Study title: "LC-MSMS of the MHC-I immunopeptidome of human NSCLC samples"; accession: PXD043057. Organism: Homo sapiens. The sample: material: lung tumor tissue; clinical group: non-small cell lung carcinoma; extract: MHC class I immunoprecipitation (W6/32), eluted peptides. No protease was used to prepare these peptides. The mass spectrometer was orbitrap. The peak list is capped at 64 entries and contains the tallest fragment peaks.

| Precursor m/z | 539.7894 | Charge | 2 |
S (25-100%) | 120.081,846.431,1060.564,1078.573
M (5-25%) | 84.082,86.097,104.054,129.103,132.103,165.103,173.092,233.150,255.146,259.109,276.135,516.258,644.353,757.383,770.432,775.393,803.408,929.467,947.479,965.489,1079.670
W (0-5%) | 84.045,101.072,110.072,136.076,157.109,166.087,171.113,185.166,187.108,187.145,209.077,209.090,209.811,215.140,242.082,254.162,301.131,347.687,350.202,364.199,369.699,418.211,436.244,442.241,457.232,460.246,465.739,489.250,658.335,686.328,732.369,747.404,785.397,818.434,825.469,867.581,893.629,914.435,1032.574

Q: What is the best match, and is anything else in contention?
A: RPFDKMATL
Estimated confidence: 0.99

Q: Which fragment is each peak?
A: 132.10 = y1; 233.15 = y2; 254.16 = b2; 516.26 = b4; 644.35 = b5; 775.39 = b6; 846.43 = b7; 947.48 = b8; 215.14 = y2-H2O; 757.38 = b6-H2O; 929.47 = b8-H2O; 747.40 = a6; 818.43 = a7; 1078.57 = precursor; 84.08 = immonium K-NH3; 86.10 = immonium L/I; 104.05 = immonium M; 120.08 = immonium F

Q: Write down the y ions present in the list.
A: y1 and y2.

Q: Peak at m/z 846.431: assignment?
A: The peak at m/z 846.431 comes from b7, that is, the first 7 residues (RPFDKMA), charge 1+.

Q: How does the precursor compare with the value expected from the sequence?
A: The m/z should be 539.7893 in theory, so the error is +0.1 ppm.